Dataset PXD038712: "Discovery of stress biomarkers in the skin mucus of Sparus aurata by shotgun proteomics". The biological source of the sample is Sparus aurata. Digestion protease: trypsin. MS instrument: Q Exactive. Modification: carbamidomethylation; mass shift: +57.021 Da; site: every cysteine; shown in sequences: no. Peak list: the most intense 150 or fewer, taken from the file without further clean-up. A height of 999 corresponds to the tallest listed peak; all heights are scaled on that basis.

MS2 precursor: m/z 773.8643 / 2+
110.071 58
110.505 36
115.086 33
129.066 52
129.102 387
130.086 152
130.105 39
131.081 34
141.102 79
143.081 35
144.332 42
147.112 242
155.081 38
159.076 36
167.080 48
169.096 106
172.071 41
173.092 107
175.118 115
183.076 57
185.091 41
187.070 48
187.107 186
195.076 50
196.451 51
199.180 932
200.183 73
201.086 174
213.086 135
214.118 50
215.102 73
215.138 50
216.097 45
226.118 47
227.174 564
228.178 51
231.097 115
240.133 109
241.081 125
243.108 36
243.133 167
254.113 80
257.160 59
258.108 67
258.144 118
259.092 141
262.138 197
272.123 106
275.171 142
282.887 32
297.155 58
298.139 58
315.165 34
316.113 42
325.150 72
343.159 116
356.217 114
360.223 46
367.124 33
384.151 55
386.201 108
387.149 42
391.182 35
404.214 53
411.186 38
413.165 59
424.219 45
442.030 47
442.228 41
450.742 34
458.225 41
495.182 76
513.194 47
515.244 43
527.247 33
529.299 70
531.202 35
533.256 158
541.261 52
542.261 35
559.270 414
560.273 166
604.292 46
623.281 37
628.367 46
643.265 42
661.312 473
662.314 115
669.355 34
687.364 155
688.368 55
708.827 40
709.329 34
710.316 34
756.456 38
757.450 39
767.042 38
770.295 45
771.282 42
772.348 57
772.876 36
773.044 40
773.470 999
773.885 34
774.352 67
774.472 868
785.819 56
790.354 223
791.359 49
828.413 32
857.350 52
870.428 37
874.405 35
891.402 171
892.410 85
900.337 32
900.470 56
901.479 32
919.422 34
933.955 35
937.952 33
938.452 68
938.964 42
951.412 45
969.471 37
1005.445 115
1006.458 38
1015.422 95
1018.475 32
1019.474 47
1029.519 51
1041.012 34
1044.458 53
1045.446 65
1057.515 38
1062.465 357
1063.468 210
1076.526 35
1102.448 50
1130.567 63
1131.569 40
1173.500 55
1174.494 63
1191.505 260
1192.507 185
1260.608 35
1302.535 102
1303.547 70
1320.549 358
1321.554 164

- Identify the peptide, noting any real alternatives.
  LLEEGNTEGAEEQK
Confidence: 99%

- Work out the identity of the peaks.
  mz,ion
129.066,int GA
129.102,y1-H2O
130.086,y1-NH3
130.105,y1-H2O isotope
147.112,y1
159.076,int EG-CO
172.071,int GN
187.070,int EG
199.180,a2
200.183,a2 isotope
213.086,int TE-H2O
215.138,int LE-CO
216.097,int NT
227.174,b2
228.178,b2 isotope
231.097,int TE
241.081,int EE-H2O
243.133,int LE
257.160,y2-H2O
258.108,int EQ
258.144,y2-NH3
259.092,int EE
275.171,y2
316.113,int EEG
356.217,b3
386.201,y3-H2O
387.149,int EEQ
404.214,y3
515.244,y4-H2O
533.256,y4
604.292,y5
661.312,y6
662.314,y6 isotope
790.354,y7
791.359,y7 isotope
891.402,y8
892.410,y8 isotope
1005.445,y9
1044.458,y10-H2O
1045.446,y10-NH3
1062.465,y10
1063.468,y10 isotope
1173.500,y11-H2O
1174.494,y11-H2O isotope
1191.505,y11
1192.507,y11 isotope
1302.535,y12-H2O
1303.547,y12-H2O isotope
1320.549,y12
1321.554,y12 isotope
Likely co-fragmented peptide: EAAAVKEEASAETENVKPAEDK (3+, m/z 772.71): b2 201.086, y2 262.138, b3 272.123, b4 343.159, y3 391.182, b5 442.228, y5 559.270, y6 687.364, y8 900.470, y9 1029.519, b11 1057.515, y10 1130.567